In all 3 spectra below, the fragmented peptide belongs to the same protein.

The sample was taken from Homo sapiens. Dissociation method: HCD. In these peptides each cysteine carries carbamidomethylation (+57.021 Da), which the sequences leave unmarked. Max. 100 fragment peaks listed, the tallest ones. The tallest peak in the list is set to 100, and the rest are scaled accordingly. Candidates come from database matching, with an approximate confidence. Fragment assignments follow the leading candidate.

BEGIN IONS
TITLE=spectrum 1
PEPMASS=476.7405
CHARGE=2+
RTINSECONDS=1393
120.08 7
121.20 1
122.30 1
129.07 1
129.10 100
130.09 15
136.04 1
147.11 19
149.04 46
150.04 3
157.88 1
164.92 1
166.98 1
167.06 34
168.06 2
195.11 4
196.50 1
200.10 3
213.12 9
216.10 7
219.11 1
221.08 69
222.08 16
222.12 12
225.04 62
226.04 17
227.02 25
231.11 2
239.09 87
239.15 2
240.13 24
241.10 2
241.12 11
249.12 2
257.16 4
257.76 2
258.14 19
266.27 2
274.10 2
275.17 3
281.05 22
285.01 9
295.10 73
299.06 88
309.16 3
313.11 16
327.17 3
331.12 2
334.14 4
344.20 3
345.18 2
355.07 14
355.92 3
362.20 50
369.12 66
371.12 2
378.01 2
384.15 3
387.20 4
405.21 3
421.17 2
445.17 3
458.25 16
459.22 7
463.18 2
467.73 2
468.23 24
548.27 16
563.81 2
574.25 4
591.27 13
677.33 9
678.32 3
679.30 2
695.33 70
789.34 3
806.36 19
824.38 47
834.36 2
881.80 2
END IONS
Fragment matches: y1 147.11 | y2 275.17 | y3 362.20 | y5 548.27 | y6 695.33 | y7 824.38 | b2 258.14 | b3 405.21 | b5 591.27 | b7 806.36 | y1-H2O 129.10 | y1-NH3 130.09 | y2-H2O 257.16 | y3-H2O 344.20 | y3-NH3 345.18 | y6-H2O 677.33 | b2-H2O 240.13 | b2-NH3 241.12 | b3-H2O 387.20 | b4-NH3 459.22 | b5-NH3 574.25 | b7-NH3 789.34 | prec-H2O^2+ 467.73 | prec-NH3^2+ 468.23 | internal ADS 274.10 | internal DSQ-H2O 313.11 | internal DSQ 331.12 | internal FAD 334.14 | internal FADS 421.17 | internal EFAD 463.18 | imm(F) 120.08
Rank 1: KEFADSQK (high)

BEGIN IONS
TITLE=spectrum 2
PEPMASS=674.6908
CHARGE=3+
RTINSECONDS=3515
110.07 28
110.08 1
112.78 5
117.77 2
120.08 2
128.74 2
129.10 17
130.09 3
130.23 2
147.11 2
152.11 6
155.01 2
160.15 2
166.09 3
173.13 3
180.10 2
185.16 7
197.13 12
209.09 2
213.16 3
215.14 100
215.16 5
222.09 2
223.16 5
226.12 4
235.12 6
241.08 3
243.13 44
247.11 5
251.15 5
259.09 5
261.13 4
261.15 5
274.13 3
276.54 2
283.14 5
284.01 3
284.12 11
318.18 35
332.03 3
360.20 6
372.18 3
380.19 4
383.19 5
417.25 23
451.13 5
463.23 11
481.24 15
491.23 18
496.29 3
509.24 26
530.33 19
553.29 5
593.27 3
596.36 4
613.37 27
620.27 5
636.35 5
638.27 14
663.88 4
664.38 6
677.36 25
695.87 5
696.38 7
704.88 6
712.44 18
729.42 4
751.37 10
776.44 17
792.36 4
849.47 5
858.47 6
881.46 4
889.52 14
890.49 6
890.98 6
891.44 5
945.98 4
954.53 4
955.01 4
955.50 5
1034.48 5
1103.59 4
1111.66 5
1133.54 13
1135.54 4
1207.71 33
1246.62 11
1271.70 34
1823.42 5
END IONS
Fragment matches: y1 147.11 | y2 261.15 | y3 318.18 | y4 417.25 | y5 530.33 | y6 677.36 | y7 776.44 | y8 889.52 | y12 1271.70 | y12^2+ 636.35 | y13^2+ 704.88 | y16^2+ 890.49 | y17^2+ 955.01 | b2 243.13 | b3 372.18 | b6 751.37 | b9 1034.48 | b10 1133.54 | b11 1246.62 | b16^2+ 881.46 | y1-H2O 129.10 | y1-NH3 130.09 | y6-CH4SO 613.37 | y7-CH4SO 712.44 | y12-CH4SO 1207.71 | y13-H2O^2+ 695.87 | y13-NH3^2+ 696.38 | y16-CH4SO^2+ 858.47 | y17-H2O^2+ 945.98 | a2 215.14 | internal VL-CO 185.16 | internal VL 213.16 | internal LH-CO 223.16 | internal HP 235.12 | internal EE-H2O 241.08 | internal VM(ox) 247.11 | internal LH 251.15 | internal EE 259.09 | internal M(ox)L 261.13 | internal PGE 284.12 | internal LVM(ox) 360.20 | internal ELH 380.19 | internal PGEV 383.19 | internal EELH 509.24 | imm(H) 110.07 | y17^2+ iso1 955.50
Rank 1: LEEELHPGEVLVM(ox)LVGNK (high)

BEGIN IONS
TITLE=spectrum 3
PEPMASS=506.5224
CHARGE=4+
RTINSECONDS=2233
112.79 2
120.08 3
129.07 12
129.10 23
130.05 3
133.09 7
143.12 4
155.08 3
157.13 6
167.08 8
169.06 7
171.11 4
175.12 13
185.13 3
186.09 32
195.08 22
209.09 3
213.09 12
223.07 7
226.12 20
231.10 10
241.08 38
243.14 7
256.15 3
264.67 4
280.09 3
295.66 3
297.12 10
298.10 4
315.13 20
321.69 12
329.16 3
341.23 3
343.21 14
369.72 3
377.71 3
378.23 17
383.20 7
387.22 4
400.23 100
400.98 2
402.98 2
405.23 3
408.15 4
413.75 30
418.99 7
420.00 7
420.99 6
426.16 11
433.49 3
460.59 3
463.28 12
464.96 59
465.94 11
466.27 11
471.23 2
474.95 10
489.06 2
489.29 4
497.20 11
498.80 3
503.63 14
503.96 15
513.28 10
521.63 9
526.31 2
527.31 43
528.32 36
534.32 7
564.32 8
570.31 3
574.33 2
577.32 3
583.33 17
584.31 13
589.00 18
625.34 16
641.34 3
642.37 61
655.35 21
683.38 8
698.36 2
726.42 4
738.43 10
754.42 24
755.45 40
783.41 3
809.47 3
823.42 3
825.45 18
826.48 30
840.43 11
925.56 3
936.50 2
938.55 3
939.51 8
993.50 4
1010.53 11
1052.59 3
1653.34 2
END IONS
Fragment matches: y1 175.12 | y3 343.21 | y4 400.23 | y5 528.32 | y5^2+ 264.67 | y6 642.37 | y6^2+ 321.69 | y7 755.45 | y7^2+ 378.23 | y8 826.48 | y8^2+ 413.75 | y9 925.56 | y9^2+ 463.28 | y10^2+ 498.80 | y11^2+ 534.32 | y15^3+ 503.63 | y16^3+ 527.31 | y18^3+ 589.00 | y4-NH3 383.20 | y5-NH3^2+ 256.15 | y6-NH3 625.34 | y7-NH3 738.43 | y7-NH3^2+ 369.72 | y8-NH3 809.47 | y8-NH3^2+ 405.23 | y12-NH3^2+ 583.33 | b2-H2O 241.08 | b3-H2O 298.10 | b4-H2O 426.16 | b5-H2O 497.20 | a2 231.10 | internal AV-CO 143.12 | internal GP 155.08 | internal AL-CO 157.13 | internal AV 171.11 | internal AL 185.13 | internal GQ 186.09 | internal GPA 226.12 | internal NK 243.14 | internal EGQ-H2O 297.12 | internal EGQ 315.13 | internal RGD 329.16 | internal ALR 341.23 | y15^3+ iso1 503.96
Rank 1: EEGQALRGDAAVALNKGPAR (high)

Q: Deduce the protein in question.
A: Ras-related protein Rab-17 (RAB17, Q9H0T7).

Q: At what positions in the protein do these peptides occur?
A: LEEELHPGEVLVMLVGNK (116-133), KEFADSQK (148-155), EEGQALRGDAAVALNKGPAR (186-205).

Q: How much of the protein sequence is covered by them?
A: The coverage comes to 46 of 212 residues, or 22%.